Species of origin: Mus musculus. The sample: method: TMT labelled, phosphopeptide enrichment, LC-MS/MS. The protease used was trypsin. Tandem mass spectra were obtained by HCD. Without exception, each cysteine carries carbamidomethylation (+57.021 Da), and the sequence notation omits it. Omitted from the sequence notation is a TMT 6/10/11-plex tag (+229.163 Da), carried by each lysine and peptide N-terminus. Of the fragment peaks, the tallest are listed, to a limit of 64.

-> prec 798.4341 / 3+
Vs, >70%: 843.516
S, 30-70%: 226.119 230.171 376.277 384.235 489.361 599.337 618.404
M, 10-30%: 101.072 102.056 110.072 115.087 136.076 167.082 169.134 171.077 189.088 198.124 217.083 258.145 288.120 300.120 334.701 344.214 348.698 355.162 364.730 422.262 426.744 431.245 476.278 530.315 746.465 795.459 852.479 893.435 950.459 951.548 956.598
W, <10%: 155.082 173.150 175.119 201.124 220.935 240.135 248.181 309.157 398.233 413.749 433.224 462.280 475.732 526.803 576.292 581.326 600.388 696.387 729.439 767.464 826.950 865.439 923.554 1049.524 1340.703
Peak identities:
imm. Q	101.072
imm. E	102.056
TS-H2O internal	171.077
TS internal	189.088
PQ-CO internal	198.124
VT internal	201.124
SE internal	217.083
PQ internal	226.119
whole tag	230.171
GVT-H2O internal	240.135
GVT internal	258.145
SEA internal	288.120
b1	344.214
PQE internal	355.162
y4-H2O++	364.730
y1	376.277
y5-NH3++	413.749
y5++	422.262
b2	431.245
y2	489.361
b3	530.315
b4-H3PO4	599.337
y3-H2O	600.388
y3	618.404
b5-H3PO4	696.387
y4-NH3	729.439
y4	746.465
b6-H3PO4	795.459
y5	843.516
b7-H3PO4	852.479
a6	865.439
b6	893.435
b7	950.459
b8-H3PO4	951.548
y6	956.598
b8	1049.524
Peptide: NSVS(+79.97)PVGVTSEALPQELK
Estimated probability: 99%
Next best: nothing close
Molecular formula: C96[13C]8H176N23[15N]2O36P | Mass error: +6.2 ppm | Backbone bonds with an ion: 12 of 17 | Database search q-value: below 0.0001 | Organism: Mus musculus | Order not shown by the fragments: S4-V6, T9-A12